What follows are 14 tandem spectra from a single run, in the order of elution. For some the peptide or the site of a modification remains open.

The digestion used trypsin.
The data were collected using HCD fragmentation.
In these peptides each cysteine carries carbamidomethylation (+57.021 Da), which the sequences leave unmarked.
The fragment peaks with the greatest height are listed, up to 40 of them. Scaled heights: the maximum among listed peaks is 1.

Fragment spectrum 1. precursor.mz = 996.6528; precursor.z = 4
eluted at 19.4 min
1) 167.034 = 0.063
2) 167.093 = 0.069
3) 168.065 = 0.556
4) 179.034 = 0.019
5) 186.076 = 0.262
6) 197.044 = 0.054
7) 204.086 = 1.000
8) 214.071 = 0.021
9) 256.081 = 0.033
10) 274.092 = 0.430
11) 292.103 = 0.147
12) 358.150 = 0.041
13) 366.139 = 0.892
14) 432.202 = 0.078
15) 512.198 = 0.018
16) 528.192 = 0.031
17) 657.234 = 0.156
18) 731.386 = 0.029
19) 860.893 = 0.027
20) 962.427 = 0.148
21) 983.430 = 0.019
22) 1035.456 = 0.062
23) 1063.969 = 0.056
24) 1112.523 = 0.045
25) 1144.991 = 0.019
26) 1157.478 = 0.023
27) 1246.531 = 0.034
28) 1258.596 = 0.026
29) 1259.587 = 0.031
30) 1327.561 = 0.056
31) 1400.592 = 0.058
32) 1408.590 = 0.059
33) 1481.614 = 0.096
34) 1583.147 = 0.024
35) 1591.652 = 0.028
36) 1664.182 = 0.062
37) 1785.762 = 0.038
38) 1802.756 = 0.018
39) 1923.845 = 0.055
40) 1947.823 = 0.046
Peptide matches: no peptide assigned

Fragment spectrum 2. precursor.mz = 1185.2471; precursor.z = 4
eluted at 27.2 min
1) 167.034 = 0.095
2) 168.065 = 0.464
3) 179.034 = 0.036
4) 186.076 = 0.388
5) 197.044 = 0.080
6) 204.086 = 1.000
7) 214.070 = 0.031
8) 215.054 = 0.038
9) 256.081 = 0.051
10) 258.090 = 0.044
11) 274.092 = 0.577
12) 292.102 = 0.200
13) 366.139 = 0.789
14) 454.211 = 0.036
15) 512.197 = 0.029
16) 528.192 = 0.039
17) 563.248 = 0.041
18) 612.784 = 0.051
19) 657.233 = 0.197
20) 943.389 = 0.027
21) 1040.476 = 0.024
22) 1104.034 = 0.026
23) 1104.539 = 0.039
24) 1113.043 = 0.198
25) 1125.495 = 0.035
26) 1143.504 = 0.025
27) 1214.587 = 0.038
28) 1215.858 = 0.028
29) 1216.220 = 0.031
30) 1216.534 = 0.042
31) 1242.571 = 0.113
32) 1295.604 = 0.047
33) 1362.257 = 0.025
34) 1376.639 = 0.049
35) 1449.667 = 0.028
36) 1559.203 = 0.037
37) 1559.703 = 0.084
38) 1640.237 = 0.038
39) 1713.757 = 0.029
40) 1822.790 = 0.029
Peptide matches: no confident match

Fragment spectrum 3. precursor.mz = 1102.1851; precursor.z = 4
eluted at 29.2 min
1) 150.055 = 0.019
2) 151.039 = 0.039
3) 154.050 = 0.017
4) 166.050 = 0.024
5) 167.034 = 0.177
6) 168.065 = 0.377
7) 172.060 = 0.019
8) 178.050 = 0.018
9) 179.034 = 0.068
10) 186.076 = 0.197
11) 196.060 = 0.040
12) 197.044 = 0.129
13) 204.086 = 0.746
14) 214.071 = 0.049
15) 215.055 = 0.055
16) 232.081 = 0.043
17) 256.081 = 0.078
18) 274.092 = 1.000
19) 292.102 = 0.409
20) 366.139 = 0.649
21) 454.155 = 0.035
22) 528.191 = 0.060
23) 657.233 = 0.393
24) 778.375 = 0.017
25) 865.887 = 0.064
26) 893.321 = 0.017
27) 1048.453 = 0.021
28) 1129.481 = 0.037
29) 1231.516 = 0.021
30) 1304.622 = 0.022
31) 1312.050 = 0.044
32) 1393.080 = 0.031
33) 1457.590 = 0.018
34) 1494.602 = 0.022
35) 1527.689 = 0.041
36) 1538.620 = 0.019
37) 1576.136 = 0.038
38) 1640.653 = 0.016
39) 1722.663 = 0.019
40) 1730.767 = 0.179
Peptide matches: not identified

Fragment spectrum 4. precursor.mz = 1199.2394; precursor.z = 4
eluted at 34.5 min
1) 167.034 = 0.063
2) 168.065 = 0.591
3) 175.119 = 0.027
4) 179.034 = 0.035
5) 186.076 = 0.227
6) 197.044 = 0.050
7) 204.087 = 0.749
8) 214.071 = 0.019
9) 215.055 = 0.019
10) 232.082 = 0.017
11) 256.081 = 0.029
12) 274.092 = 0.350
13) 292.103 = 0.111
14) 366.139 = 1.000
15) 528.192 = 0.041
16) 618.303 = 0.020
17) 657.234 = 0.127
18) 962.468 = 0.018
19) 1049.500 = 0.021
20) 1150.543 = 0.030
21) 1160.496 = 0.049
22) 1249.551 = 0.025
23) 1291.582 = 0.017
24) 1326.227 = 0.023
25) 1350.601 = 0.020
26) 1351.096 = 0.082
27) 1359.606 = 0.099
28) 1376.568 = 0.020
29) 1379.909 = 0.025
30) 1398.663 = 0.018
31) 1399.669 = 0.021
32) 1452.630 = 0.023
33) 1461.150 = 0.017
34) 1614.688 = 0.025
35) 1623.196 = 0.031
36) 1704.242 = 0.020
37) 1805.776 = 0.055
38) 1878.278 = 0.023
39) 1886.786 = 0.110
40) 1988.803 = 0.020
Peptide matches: no peptide assigned

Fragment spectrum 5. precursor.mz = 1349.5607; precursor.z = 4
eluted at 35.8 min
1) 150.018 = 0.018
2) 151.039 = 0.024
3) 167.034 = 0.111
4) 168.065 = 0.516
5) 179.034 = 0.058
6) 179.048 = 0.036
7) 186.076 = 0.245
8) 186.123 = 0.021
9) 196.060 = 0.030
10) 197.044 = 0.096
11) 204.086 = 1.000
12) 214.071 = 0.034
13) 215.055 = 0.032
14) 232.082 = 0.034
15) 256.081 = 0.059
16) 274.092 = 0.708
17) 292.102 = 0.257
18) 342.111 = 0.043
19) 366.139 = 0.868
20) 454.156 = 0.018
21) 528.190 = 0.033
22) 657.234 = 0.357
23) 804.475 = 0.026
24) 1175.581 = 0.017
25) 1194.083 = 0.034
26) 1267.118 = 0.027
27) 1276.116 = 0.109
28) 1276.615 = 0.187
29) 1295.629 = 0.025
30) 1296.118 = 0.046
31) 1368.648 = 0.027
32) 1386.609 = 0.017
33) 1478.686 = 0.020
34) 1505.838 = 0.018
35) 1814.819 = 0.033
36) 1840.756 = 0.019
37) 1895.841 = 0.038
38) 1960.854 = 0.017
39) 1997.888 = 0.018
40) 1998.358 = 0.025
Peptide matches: none found

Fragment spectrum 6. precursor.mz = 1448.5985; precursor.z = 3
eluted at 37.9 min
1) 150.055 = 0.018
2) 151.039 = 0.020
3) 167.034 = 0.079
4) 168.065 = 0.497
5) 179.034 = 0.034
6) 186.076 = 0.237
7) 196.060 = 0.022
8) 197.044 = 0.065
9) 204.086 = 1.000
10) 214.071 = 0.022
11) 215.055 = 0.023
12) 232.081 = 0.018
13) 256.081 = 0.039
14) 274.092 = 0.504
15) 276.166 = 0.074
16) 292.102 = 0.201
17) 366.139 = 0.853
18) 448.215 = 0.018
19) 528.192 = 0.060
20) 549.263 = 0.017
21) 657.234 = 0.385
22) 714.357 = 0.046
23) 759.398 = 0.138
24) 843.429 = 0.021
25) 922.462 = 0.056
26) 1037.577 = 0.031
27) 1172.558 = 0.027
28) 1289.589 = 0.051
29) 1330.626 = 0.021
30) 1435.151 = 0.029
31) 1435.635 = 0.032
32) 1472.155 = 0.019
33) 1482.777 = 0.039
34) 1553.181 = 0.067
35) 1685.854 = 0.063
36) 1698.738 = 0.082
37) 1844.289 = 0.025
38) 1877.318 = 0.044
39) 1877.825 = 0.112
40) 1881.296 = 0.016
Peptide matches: no reliable match

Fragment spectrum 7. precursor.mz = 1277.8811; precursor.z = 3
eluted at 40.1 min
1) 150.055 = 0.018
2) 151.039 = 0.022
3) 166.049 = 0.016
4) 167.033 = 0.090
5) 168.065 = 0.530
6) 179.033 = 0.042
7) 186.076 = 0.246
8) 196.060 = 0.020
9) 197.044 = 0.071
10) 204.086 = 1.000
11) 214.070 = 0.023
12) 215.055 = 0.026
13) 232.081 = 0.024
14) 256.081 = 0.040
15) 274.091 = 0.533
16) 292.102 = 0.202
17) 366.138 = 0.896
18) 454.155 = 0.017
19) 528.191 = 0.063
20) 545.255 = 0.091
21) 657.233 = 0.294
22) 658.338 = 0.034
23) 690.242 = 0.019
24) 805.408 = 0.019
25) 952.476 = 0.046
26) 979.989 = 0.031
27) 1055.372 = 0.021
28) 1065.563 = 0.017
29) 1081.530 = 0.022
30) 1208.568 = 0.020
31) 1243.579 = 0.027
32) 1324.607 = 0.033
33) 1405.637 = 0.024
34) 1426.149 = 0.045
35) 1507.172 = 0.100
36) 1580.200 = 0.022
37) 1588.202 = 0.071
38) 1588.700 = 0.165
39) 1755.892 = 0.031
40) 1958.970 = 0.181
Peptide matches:
- YLGN[+2075.7299]ATAIFFLPDEGK (fairly confident)
Cleavages seen: 5 of 15
Ions assigned: 168.065 (oxonium HexNAc-2H2O), 186.076 (oxonium HexNAc-H2O), 204.086 (oxonium HexNAc), 274.091 (oxonium NeuAc-H2O), 292.102 (oxonium NeuAc), 366.138 (oxonium HexHexNAc), 528.191 (oxonium Hex2HexNAc), 545.255 (y5+), 657.233 (oxonium HexHexNAcNeuAc), 658.338 (y6+), 805.408 (y7+), 952.476 (y8+), 979.989 (Y1++), 1065.563 (y9+), 1081.530 (b10-NH3+), 1243.579 (Y4++), 1324.607 (Y5++), 1755.892 (Y0+), 1958.970 (Y1+)

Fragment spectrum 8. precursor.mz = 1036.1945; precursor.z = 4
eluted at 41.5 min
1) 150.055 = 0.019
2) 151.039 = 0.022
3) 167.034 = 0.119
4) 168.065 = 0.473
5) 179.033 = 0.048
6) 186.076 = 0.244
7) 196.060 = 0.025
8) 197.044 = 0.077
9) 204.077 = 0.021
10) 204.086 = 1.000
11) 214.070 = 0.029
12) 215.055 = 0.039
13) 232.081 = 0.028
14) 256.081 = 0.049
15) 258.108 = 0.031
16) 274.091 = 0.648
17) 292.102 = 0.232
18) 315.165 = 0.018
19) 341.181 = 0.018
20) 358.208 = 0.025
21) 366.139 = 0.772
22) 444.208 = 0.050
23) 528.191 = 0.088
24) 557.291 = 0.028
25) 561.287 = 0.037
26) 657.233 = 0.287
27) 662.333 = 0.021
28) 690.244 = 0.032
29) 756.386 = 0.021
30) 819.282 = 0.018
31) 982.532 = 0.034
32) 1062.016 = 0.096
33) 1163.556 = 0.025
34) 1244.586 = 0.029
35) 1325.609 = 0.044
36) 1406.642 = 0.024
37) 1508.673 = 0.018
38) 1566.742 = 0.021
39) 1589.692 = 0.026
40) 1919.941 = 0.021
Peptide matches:
- SVQEIQATFFYFTPNK plus an N-glycan near 2222 Da; its composition is open (fairly confident)
Ions assigned: 168.065 (oxonium HexNAc-2H2O), 186.076 (oxonium HexNAc-H2O), 204.086 (oxonium HexNAc), 258.108 (int. QE), 274.091 (oxonium NeuAc-H2O), 292.102 (oxonium NeuAc), 315.165 (b3+), 341.181 (y3-NH3+), 358.208 (y3+), 366.139 (oxonium HexHexNAc), 444.208 (b4+), 528.191 (oxonium Hex2HexNAc), 557.291 (b5+), 657.233 (oxonium HexHexNAcNeuAc), 756.386 (b7+), 1062.016 (Y1++), 1163.556 (Y2++), 1244.586 (Y3++), 1325.609 (Y4++), 1406.642 (Y5++), 1919.941 (Y0+)

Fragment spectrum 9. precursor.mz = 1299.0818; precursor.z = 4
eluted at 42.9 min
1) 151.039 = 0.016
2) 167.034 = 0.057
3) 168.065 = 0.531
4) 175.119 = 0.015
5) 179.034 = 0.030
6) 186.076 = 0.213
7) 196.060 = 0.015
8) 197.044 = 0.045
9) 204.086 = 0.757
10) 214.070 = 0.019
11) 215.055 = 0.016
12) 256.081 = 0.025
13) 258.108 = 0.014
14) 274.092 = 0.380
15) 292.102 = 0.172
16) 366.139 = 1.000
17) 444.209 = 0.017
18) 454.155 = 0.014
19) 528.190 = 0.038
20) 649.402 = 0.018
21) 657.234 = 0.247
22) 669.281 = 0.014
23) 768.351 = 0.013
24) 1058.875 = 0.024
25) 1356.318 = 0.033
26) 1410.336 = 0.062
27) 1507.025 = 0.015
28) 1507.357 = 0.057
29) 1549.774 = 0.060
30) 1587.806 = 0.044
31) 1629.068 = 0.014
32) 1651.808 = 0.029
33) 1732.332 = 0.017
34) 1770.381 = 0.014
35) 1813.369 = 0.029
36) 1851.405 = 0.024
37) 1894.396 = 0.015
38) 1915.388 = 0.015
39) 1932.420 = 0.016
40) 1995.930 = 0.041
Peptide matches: unidentified

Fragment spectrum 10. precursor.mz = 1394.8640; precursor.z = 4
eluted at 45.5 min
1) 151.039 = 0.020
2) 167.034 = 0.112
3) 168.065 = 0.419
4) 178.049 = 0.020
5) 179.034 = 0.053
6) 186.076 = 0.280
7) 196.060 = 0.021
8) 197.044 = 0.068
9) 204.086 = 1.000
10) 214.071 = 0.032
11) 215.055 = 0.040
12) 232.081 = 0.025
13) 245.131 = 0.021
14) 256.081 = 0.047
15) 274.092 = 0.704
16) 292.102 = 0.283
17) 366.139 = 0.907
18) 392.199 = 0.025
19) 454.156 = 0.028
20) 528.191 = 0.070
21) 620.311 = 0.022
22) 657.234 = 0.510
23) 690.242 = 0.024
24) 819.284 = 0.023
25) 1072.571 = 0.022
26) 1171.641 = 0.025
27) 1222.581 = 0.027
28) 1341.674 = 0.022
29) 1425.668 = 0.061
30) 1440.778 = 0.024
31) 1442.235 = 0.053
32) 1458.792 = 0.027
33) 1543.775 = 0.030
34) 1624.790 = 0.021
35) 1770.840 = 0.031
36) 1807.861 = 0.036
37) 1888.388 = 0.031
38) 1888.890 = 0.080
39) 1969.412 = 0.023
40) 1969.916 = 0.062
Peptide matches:
- MLFVEPILEVSSLPTTNSTTNSATK carrying about 2895 Da of N-glycan of unsettled composition, taking the precursor as the M+1 isotope peak (fairly confident)
Ions assigned: 168.065 (oxonium HexNAc-2H2O), 186.076 (oxonium HexNAc-H2O), 204.086 (oxonium HexNAc), 245.131 (b2+), 274.092 (oxonium NeuAc-H2O), 292.102 (oxonium NeuAc), 366.139 (oxonium HexHexNAc), 392.199 (b3+), 528.191 (oxonium Hex2HexNAc), 620.311 (b5+), 657.234 (oxonium HexHexNAcNeuAc), 1072.571 (b9+), 1171.641 (b10+), 1222.581 (y12+), 1440.778 (b13-H2O+), 1442.235 (Y1++), 1458.792 (b13+), 1543.775 (Y2++), 1624.790 (Y3++)

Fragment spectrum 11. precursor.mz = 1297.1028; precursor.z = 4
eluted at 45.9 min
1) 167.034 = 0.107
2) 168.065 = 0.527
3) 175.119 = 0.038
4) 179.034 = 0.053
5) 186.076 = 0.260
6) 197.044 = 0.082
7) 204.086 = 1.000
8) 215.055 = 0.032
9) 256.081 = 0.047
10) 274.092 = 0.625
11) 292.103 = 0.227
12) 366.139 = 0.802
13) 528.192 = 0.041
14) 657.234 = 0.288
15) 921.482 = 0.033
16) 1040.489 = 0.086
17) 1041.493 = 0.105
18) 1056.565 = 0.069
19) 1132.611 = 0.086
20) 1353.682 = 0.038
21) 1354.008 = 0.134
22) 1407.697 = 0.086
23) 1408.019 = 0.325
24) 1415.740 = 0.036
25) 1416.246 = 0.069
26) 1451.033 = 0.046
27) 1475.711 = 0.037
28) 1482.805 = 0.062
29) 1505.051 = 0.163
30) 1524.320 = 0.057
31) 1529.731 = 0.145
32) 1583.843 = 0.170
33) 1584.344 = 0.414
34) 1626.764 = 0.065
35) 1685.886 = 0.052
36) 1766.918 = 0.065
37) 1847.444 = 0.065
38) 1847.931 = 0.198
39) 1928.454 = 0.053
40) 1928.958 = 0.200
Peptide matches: unknown

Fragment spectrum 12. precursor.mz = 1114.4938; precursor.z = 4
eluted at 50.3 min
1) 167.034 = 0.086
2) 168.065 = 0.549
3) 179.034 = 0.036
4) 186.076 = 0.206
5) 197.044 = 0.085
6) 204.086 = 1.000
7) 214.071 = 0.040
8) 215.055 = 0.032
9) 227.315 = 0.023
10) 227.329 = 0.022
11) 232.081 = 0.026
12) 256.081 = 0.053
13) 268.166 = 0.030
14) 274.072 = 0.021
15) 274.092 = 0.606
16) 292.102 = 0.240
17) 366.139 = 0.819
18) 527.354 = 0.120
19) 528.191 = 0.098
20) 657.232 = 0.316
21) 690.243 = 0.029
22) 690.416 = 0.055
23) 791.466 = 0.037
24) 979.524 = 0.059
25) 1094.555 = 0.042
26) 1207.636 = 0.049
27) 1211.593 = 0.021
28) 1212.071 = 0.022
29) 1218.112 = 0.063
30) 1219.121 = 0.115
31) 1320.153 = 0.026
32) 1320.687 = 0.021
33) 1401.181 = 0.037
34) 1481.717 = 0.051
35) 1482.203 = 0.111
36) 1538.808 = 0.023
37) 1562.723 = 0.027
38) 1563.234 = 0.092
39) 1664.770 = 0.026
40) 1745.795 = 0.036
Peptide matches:
- AFITNFSMIIDGMTYPGIIK, glycosylated (about 2223 Da of glycan, composition uncertain) (fairly confident)
Ions assigned: 168.065 (oxonium HexNAc-2H2O), 186.076 (oxonium HexNAc-H2O), 204.086 (oxonium HexNAc), 268.166 (int. PGI), 366.139 (oxonium HexHexNAc), 527.354 (y5+), 528.191 (oxonium Hex2HexNAc), 690.416 (y6+), 791.466 (y7+), 979.524 (y9+), 1094.555 (y10+), 1207.636 (y11+), 1218.112 (Y1++), 1481.717 (Y4++), 1538.808 (y14+), 1562.723 (Y5++), 1563.234 (Y5++ M+1)

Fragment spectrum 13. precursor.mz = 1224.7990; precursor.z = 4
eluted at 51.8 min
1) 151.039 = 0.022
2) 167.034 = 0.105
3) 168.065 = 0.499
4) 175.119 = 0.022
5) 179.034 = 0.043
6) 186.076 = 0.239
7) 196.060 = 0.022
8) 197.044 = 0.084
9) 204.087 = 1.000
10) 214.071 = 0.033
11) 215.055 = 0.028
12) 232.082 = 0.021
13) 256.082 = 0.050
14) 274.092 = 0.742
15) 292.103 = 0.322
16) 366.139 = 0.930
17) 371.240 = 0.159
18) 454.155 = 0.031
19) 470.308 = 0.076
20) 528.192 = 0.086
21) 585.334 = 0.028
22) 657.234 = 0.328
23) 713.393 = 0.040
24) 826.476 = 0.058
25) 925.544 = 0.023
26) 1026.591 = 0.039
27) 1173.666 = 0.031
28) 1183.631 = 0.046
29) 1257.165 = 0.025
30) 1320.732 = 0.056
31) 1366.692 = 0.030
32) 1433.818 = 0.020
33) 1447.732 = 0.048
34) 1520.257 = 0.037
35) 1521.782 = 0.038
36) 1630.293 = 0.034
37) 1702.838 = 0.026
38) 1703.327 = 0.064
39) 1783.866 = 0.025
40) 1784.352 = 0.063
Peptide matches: no reliable match

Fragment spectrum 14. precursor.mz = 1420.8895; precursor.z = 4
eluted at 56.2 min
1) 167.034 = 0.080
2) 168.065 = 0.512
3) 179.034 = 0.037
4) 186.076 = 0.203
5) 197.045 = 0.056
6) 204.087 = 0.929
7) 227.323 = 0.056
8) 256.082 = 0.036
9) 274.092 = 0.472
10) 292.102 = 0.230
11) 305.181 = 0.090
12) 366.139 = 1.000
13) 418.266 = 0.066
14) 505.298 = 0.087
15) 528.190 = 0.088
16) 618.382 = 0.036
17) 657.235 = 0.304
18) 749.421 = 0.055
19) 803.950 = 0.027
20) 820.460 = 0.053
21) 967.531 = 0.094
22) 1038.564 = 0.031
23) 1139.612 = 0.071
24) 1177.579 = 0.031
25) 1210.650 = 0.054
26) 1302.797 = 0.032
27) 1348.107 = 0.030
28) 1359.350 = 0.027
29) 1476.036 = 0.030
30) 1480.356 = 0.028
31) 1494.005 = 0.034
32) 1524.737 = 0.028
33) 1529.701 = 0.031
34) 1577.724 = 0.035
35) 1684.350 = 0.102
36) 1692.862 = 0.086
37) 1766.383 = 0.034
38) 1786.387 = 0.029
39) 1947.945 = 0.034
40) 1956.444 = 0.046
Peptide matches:
- QLAHQSNSTNIFFSPVSIATAFAMLSLGTK with an N-glycan of about 2499 Da, composition not settled (fairly confident)
Ions assigned: 168.065 (oxonium HexNAc-2H2O), 186.076 (oxonium HexNAc-H2O), 204.087 (oxonium HexNAc), 305.181 (y3+), 366.139 (oxonium HexHexNAc), 418.266 (y4+), 505.298 (y5+), 528.190 (oxonium Hex2HexNAc), 618.382 (y6+), 749.421 (y7+), 803.950 (y16++), 820.460 (y8+), 967.531 (y9+), 1038.564 (y10+), 1139.612 (y11+), 1210.650 (y12+), 1692.862 (Y1++), 1956.444 (Y4++)